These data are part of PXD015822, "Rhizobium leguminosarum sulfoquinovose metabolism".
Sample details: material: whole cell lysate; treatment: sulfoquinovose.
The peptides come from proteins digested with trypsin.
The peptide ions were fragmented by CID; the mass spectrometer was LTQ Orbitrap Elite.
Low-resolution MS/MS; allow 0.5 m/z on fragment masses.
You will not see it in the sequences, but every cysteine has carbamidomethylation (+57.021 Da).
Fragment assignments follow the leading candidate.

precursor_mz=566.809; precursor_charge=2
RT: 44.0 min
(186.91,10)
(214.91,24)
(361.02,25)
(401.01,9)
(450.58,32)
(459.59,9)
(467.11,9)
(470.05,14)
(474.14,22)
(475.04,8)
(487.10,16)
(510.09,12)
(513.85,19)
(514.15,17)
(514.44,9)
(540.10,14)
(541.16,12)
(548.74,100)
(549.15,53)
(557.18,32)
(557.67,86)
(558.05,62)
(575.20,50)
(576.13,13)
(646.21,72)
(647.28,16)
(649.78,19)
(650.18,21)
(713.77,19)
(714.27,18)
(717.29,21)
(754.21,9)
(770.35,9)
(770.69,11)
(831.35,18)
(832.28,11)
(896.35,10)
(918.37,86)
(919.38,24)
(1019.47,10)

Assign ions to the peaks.
m/z 361.02: y2
m/z 474.14: y3
m/z 575.20: y4
m/z 646.21: y5
m/z 717.29: y6
m/z 831.35: y7
m/z 918.37: y8
m/z 459.59: y8 2+
m/z 1019.47: y9
m/z 510.09: y9 2+
m/z 214.91: b2
m/z 487.10: b5
m/z 450.58: y8-H2O 2+
m/z 470.05: b5-NH3
m/z 540.10: b6-H2O
m/z 754.21: b8-H2O
m/z 186.91: a2
m/z 557.67: precursor-H2O 2+
m/z 475.04: y3 isotope
m/z 576.13: y4 isotope
m/z 647.28: y5 isotope
m/z 832.28: y7 isotope
m/z 919.38: y8 isotope

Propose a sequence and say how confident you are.
1) ITSNAATLWR (99%)